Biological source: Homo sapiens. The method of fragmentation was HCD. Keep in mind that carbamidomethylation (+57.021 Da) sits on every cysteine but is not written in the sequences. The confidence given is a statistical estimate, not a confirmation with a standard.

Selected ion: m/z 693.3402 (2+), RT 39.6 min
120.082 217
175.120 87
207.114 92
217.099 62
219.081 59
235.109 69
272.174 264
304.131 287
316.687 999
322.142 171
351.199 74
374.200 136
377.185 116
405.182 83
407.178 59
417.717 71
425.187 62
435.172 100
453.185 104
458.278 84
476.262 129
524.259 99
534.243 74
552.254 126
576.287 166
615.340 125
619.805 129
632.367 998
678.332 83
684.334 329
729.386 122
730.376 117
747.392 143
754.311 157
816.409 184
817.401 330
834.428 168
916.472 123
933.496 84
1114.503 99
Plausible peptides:
1. FSSMVSN(deam)GFRPR (prob. 0.99)
PTMs: deamidation on N7
Molecular formula: C60H92N18O18S
Share of listed intensity explained: 74%
Cleavages seen: 9 of 11
Protein: Transferrin receptor protein 2 (TFR2, Q9UP52)
Location: 457-468
Taxon: Homo sapiens
Peak labels: Imm-F (120.08), y1 (175.12), a2 (207.11), b2-H2O (217.10), SM internal (219.08), b2 (235.11), y2 (272.17), b3-H2O (304.13), b3 (322.14), y6^2+ (374.20), SSMV internal (405.18), y7^2+ (417.72), a4 (425.19), b4-H2O (435.17), b4 (453.19), y9-NH3^2+ (524.26), b5-H2O (534.24), b5 (552.25), y10^2+ (576.29), y5-NH3 (615.34), y11^2+ (619.81), y5 (632.37), precursor-H2O^2+ (684.33), y6 (747.39), b7 (754.31), y7-H2O (816.41), y7-NH3 (817.40), y7 (834.43), y8-NH3 (916.47), y8 (933.50), b10 (1114.50)